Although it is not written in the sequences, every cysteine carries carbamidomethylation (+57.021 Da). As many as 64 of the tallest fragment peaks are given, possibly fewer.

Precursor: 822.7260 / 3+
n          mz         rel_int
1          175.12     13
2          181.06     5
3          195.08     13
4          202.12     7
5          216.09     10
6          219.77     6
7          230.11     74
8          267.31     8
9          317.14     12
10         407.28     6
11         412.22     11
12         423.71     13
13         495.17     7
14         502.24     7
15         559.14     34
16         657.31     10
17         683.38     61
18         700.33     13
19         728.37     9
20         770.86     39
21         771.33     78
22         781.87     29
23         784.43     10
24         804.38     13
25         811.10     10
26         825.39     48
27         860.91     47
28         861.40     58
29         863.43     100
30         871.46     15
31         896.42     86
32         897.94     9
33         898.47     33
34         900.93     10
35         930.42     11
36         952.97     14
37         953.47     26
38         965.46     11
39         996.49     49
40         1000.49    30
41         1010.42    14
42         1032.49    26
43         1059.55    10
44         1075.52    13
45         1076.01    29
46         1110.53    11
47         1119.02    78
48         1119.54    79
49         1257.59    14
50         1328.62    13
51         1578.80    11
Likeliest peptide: TQSSASLAASYAAQ[Deamidated]QHPQAAASYR (prob. 70%) / TQSSASLAASYAAQQ[Deamidated]HPQAAASYR (prob. 30%)
The fragments leave the site open.
Taxon: Homo sapiens
Identified fragments under the best match: 175.12 is y(1) | 202.12 is a(2) | 216.09 is int(QS) | 230.11 is b(2) | 317.14 is b(3) | 423.71 is y(8)-NH3^2 | 657.31 is b(7)-H2O | 700.33 is y(13)^2 | 728.37 is b(8)-H2O | 781.87 is y(14)^2 | 825.39 is y(15)^2 | 860.91 is y(16)^2 | 861.40 is y(16)^2+i | 863.43 is y(8) | 896.42 is y(17)^2 | 952.97 is y(18)^2 | 996.49 is y(19)^2 | 1000.49 is y(9) | 1075.52 is y(21)^2 | 1110.53 is y(10)-H2O | 1119.02 is y(22)^2 | 1257.59 is y(11) | 1328.62 is y(12)

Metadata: organism=Homo sapiens. Experimental condition: strain: NB4; material: cells; medium: RPMI-1640; method: label-free nanoLC-MS/MS, Q Exactive, Top10 HCD. Cleavage enzyme: trypsin. These are HCD spectra.